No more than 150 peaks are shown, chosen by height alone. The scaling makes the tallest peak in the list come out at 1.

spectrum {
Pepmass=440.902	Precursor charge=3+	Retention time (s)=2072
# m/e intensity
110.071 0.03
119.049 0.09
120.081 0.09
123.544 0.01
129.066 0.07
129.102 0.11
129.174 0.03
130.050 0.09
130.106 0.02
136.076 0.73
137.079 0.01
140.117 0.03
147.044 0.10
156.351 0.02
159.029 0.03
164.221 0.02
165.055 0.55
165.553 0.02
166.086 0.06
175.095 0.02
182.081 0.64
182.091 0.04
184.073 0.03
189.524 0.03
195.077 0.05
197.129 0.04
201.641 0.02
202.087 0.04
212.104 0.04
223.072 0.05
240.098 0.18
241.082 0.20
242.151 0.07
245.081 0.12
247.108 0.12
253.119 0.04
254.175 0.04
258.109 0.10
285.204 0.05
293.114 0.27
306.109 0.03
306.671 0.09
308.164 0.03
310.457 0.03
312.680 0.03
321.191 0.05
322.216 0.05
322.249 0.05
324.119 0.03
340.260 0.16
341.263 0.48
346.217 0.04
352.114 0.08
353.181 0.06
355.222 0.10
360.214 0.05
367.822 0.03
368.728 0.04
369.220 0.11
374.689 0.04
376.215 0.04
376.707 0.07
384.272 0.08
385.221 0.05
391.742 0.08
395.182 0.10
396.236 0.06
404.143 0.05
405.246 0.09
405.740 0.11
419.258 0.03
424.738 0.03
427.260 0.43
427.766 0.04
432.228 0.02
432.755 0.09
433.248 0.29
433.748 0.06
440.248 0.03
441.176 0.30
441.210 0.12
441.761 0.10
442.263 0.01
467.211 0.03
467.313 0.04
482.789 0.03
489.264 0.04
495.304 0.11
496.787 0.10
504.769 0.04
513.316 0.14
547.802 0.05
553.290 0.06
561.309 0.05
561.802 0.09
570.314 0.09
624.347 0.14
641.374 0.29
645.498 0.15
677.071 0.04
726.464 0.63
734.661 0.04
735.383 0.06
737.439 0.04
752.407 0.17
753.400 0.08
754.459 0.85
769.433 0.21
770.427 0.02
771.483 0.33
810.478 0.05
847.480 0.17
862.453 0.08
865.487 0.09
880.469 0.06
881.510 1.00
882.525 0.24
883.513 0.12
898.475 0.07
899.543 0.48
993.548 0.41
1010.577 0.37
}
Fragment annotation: y1 +Y = 182.081; b2 +RK = 285.204; b3 +V = 384.272; b4 +E = 513.316; b5 +Q = 641.374; b5^2 = 321.191; b6 +L = 754.459; b7 +Q = 882.525; b8 +Q = 1010.577; b9^2 +E = 570.314; y2-18 = 293.114; b4-18 = 495.304; b5-17 = 624.347; b5-17^2 = 312.680; b6-17 = 737.439; b6-18^2 = 368.728; b6-17^2 = 369.220; b7-17 = 865.487; b7-18^2 = 432.755; b7-17^2 = 433.248; b8-17 = 993.548; b8-18^2 = 496.787; b9-18^2 = 561.309; b9-17^2 = 561.802; a6 = 726.464; immonium Y = 136.076; immonium Y isotope = 137.079; b7-17^2 isotope = 433.748
Proposed sequence: RKVEQLQQEY [99%]
Modified residues: none | Share of listed intensity explained: 40% | Cleavages seen: 8 of 9 | Stretches of unproven order: R1-K2

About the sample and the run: Species sampled: Homo sapiens. Experimental condition: material: primary tumor tissue (colon); clinical group: colorectal adenocarcinoma; extract: HLA class I peptides (W6/32 immunoprecipitation). Undigested sample; no protease applied. The data come from Orbitrap Ascend.